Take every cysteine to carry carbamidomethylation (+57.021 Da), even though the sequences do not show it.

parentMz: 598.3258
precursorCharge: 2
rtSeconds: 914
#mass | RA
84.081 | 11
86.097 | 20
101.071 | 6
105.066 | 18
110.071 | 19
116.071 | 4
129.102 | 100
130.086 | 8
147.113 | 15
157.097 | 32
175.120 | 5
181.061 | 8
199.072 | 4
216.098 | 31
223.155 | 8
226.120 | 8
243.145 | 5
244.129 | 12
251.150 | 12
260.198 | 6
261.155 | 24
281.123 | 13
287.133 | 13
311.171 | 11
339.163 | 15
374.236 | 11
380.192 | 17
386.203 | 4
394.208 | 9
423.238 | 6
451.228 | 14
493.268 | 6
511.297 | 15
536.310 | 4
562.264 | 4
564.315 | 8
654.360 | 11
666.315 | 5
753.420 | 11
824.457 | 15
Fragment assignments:
147.113	y1
261.155	y2
374.236	y3
511.297	y4
654.360	y5
753.420	y6
824.457	y7
157.097	b2
244.129	b3
130.086	y1-NH3
243.145	y2-H2O
226.120	b3-H2O
129.102	a2
216.098	internal SQ
223.155	internal HI-CO
251.150	internal HI
281.123	internal E[Methyl]H
287.133	internal SQA
380.192	internal VE[Methyl]H
386.203	internal VSQA
394.208	internal E[Methyl]HI
451.228	internal AVE[Methyl]H
84.081	immonium K-NH3
86.097	immonium L/I
101.071	immonium Q
110.071	immonium H
Proposed sequence: GVSQAVE[Methyl]HINK
Assignment confidence: fairly high
Molecular formula: C51H86N16O17
Theoretical neutral mass: 1194.6357 Da
Explained intensity: 81%
Bonds covered: 9 of 10
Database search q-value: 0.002
Measured neutral mass: 1194.637 Da
Order not fixed by the main ion series: G1-V2

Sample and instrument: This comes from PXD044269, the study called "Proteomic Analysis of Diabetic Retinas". This one is from Mus musculus. The sample: strain: C57BL/6J; material: retina; extract: global proteome (no glycan enrichment). The peptides come from proteins digested with trypsin. Spectra were recorded on LTQ Orbitrap Velos using HCD fragmentation.